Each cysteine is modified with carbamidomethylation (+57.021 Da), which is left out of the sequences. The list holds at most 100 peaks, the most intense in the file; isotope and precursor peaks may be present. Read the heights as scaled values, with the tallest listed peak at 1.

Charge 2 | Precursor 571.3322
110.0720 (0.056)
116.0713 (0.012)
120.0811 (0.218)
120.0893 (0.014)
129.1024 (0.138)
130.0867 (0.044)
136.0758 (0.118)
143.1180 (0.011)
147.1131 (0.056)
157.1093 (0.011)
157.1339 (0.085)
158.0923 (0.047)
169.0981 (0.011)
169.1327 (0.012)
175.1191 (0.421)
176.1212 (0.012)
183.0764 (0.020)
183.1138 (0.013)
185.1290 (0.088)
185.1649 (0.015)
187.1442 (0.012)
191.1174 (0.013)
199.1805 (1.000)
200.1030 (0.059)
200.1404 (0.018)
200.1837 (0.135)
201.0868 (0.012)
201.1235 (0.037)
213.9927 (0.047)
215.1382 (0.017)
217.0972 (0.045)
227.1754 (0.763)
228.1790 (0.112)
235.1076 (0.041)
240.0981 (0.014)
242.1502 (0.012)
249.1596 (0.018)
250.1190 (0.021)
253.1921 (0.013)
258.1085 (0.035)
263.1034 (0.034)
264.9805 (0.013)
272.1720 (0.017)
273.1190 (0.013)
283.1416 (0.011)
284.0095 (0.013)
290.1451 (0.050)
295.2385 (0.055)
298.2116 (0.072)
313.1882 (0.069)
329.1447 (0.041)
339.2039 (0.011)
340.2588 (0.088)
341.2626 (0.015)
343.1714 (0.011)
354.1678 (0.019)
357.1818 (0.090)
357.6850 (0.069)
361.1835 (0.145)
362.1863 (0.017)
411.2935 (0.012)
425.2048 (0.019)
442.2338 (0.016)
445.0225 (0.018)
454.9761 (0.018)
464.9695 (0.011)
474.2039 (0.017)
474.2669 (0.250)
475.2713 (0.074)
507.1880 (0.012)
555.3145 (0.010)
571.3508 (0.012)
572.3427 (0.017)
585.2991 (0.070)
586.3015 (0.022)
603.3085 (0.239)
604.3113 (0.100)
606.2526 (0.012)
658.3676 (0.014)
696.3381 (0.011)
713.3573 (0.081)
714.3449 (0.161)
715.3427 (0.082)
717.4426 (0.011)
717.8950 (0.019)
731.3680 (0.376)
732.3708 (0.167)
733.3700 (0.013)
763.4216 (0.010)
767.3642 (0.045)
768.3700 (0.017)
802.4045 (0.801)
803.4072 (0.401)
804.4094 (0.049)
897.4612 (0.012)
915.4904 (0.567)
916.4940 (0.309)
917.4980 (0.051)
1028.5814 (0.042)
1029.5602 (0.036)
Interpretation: LLIAQELADR - 0.99
Mods: none
Error: -0.4 ppm
Bonds covered: 9 of 9
Protein: G-protein-signaling modulator 1 (GPSM1, Q86YR5)
Taxon: Homo sapiens
Annotated peaks: 157.11: y1-H2O; 157.13: internal IA-CO; 158.09: y1-NH3; 175.12: y1; 176.12: y1 isotope; 185.13: internal IA; 199.18: a2; 200.10: internal AQ; 200.18: a2 isotope; 227.18: b2; 228.18: b2 isotope; 240.10: internal QE-H2O; 258.11: internal QE; 273.12: y2-NH3; 290.15: y2; 298.21: internal LIA; 313.19: internal IAQ; 329.14: internal AQE; 340.26: b3; 341.26: b3 isotope; 343.17: y3-H2O; 357.18: y6-H2O(2+); 357.69: y6-H2O(2+) isotope; 361.18: y3; 362.19: y3 isotope; 411.29: b4; 474.27: y4; 475.27: y4 isotope; 585.30: y5-H2O; 586.30: y5-H2O isotope; 603.31: y5; 604.31: y5 isotope; 713.36: y6-H2O; 714.34: y6-NH3; 715.34: y6-NH3 isotope; 731.37: y6; 732.37: y6 isotope; 733.37: y6 2nd isotope; 802.40: y7; 803.41: y7 isotope; 804.41: y7 2nd isotope; 915.49: y8; 916.49: y8 isotope; 917.50: y8 2nd isotope; 1028.58: y9

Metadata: Species of origin: Homo sapiens. The experiment used HCD for fragmentation.